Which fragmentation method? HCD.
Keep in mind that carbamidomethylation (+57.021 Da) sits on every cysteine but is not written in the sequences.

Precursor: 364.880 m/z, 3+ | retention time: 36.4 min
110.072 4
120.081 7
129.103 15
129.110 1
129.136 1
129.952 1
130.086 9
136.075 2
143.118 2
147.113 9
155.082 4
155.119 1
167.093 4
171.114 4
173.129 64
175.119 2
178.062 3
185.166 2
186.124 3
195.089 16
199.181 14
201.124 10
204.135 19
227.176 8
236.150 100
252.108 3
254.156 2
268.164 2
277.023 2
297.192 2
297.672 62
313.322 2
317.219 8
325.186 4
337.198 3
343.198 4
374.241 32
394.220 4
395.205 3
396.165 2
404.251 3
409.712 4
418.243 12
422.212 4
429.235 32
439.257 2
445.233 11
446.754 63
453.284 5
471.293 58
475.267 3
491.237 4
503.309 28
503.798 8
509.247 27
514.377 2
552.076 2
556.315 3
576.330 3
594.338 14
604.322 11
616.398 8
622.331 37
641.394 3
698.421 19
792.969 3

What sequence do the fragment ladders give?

Since the precursor at m/z 364.880 has charge 3+, its neutral mass is 1091.618 Da.

The y ladder begins at 19.018 (water plus a proton) and is read from the C-terminus:
y1 147.113: +128.095 = K
y2 204.135: +57.022 = G
y3 317.219: +113.084 = L/I
y4 374.241: +57.022 = G
y5 471.293: +97.052 = P
y7 641.394: +170.101 = perhaps A + V, or G + L/I (order unknown)
y8 698.421: +57.027 = G
The whole peptide (MH+) lies 394.20 above the last y ion, matching a gap that this step does not resolve

The b-ion series, read from the N-terminus, with a start of 1.007 (one proton):
b2 201.124: +200.117 = perhaps L/I + S, or T + V (order unknown)
b4 395.205: +194.081 = perhaps G + H (order unknown)
b? 509.247: +114.042 = a gap consistent with N, or G + G
b? 622.331: +113.084 = L/I

Joining the ladders at b 509.247 and y 641.394: 57.01 = G

These steps get as far as <gap 200.117><gap 194.081>GGLPGLGK, leaving the gaps open. Leu and Ile weigh the same, so both are written L.

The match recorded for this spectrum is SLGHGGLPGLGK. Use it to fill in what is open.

SL weighs 200.116, for the gap of 200.117.
GH weighs 194.080, for the gap of 194.081.
The peptide's calculated mass is 1091.609 Da.

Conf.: 90%
Marked peaks:
m/z 110.072: imm(H)
m/z 129.103: y(1)-H2O+
m/z 130.086: y(1)-NH3+
m/z 143.118: internal LG-CO
m/z 147.113: y(1)+
m/z 155.082: internal PG
m/z 167.093: internal GH-CO
m/z 171.114: internal LG
m/z 173.129: a(2)+
m/z 186.124: y(2)-H2O+
m/z 195.089: internal GH
m/z 201.124: b(2)+
m/z 204.135: y(2)+
m/z 236.150: y(5)++
m/z 252.108: internal GHG
m/z 268.164: internal GLP
m/z 317.219: y(3)+
m/z 325.186: internal GGLP
m/z 374.241: y(4)+
m/z 395.205: b(4)+
m/z 418.243: y(9)++
m/z 446.754: y(10)++
m/z 471.293: y(5)+
m/z 491.237: b(6)-H2O+
m/z 509.247: b(6)+
m/z 594.338: a(7)+
m/z 604.322: b(7)-H2O+
m/z 622.331: b(7)+
m/z 641.394: y(7)+
m/z 698.421: y(8)+